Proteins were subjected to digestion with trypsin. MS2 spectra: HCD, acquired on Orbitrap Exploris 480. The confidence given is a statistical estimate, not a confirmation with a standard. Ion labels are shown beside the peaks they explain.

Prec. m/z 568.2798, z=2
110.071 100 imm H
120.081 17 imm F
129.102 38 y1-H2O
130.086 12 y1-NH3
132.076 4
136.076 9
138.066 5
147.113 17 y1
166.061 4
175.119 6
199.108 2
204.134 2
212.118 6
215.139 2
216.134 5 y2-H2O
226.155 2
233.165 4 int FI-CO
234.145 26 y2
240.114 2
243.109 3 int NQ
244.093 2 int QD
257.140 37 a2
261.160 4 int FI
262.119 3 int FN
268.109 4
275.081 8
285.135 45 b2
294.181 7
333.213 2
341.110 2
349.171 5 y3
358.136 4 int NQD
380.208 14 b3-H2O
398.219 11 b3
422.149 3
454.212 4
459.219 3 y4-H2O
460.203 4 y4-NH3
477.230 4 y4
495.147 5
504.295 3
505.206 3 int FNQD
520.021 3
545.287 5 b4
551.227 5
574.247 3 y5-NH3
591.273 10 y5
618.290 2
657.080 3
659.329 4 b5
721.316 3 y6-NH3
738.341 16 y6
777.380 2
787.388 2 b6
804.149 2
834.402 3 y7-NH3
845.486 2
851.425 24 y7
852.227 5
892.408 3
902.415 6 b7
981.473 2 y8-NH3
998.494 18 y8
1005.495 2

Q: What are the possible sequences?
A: HFIFNQDSK (0.99)